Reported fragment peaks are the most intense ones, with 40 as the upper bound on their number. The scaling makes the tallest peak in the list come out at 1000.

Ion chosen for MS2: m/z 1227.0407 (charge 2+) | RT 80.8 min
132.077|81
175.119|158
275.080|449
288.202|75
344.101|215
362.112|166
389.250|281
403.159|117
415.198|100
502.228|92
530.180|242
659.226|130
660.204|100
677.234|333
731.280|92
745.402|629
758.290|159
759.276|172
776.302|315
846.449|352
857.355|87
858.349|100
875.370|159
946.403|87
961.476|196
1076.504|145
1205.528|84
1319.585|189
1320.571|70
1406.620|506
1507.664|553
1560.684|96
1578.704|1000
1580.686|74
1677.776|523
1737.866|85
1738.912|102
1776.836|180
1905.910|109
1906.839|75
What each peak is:
1578.704 y_14
745.402 y_6
1507.664 y_13
1677.776 y_15
1406.620 y_12
275.080 b_2
846.449 y_7
677.234 b_5
776.302 b_6
389.250 y_3
530.180 b_4-H2O
344.101 b_3-H2O
961.476 y_8
1319.585 y_11
1776.836 y_16
759.276 b_6-NH3
362.112 b_3
758.290 b_6-H2O
875.370 b_7
175.119 y_1
1076.504 y_9
659.226 b_5-H2O
403.159 int(SWE)
660.204 b_5-NH3
415.198 int(WEV)
858.349 b_7-NH3
1560.684 y_14-H2O
502.228 int(SWEV)
946.403 b_8
857.355 b_7-H2O
288.202 y_2
Candidates:
* NC[Carbamidomethyl]SWEVVATSNEDDTPC[Carbamidomethyl]VTLR 99%
Formula: C100H157N29O39S2
Calculated monoisotopic mass: 2452.0635 Da
Error: +1.4 ppm
Explained intensity: 91%
Bond coverage: 15 of 20

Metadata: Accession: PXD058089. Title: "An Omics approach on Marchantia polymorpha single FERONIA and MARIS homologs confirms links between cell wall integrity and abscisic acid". Source organism: Marchantia polymorpha. Protease used: trypsin. Instrument and fragmentation method: Q Exactive Plus, HCD.